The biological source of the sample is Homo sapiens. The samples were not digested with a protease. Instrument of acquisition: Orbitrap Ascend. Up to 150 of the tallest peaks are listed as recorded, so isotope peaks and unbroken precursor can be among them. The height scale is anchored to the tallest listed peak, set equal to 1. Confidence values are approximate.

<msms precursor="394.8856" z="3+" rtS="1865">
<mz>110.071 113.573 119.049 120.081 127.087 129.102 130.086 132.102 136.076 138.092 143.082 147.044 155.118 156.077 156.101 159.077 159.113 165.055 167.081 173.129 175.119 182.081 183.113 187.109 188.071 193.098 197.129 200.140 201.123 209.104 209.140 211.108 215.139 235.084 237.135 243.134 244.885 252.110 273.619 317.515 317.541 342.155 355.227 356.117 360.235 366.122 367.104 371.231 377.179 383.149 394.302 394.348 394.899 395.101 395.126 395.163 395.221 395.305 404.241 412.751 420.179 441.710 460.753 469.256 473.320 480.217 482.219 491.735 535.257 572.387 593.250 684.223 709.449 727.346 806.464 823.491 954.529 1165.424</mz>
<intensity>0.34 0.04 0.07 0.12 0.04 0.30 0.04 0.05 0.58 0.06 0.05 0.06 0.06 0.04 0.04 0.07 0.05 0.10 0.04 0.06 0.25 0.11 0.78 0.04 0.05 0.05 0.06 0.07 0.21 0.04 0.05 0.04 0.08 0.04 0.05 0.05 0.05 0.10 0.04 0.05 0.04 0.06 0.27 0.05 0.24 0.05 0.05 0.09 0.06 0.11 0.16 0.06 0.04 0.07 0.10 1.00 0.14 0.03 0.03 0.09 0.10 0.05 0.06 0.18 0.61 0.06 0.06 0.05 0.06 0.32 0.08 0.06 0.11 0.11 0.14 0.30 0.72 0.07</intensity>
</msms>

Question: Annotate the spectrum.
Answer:
175.119	y1 +R
360.235	y3 +GK
473.320	y4 +L
572.387	y5 +V
709.449	y6 +H
355.227	y6^2
823.491	y7 +N
954.529	y8 +M
806.464	y7-NH3
469.256	y8-NH3^2
211.108	b2-H2O
593.250	b5-H2O
201.123	a2
209.140	int HV-CO
237.135	int HV
252.110	int NH
383.149	int MNH
482.219	int VMNH
110.071	imm. H

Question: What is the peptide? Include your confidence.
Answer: EVMNHVLGKR (99%)

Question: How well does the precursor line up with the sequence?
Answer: The error is +0.9 ppm relative to the theoretical m/z of 394.8852.

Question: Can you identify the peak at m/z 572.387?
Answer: The ion y5 accounts for m/z 572.387: the last 5 residues (VLGKR), charge 1+.

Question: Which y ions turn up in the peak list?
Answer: y1, y3, y4, y5, y6, y7 and y8.

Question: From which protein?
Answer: Villin-1 (VIL1, P09327), residues 224 to 233.